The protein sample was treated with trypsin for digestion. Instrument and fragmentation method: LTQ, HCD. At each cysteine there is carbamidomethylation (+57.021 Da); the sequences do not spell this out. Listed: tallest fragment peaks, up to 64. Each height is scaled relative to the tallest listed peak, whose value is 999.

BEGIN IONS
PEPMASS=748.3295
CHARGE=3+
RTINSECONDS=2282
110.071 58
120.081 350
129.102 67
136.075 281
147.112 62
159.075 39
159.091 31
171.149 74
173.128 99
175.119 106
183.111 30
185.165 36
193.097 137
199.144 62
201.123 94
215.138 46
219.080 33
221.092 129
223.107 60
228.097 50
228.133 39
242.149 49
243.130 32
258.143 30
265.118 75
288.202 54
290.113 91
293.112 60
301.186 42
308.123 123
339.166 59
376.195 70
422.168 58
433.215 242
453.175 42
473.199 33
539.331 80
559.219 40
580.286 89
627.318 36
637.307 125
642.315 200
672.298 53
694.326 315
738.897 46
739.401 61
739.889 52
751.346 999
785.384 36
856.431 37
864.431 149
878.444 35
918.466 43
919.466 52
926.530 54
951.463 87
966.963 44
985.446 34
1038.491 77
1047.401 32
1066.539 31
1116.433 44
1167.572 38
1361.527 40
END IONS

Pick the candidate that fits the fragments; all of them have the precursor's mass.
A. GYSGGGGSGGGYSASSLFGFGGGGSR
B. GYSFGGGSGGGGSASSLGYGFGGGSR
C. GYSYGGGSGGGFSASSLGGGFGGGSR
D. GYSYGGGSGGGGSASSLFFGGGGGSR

GYSYGGGSGGGFSASSLGGGFGGGSR (C). Series b and y, matched ions: 8 for A, 7 for B, 12 for C and 6 for D.

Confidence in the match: firm, 99%
Fragment assignments:
- 751.346: y9
- 120.081: immonium F
- 694.326: y8
- 136.075: immonium Y
- 433.215: y5
- 864.431: y10
- 193.097: a2
- 221.092: b2
- 637.307: y7
- 308.123: b3
- 175.119: y1
- 173.128: int. SL-CO
- 201.123: int. SL
- 290.113: b3-H2O
- 580.286: y6
- 951.463: y11
- 1038.491: y12
- 376.195: y4
- 1116.433: b13-H2O
- 453.175: b4-H2O
- 1361.527: b16-H2O
- 159.075: int. SA
- 228.133: int. LGG
- 258.143: int. SLG
- 183.111: int. SL-H2O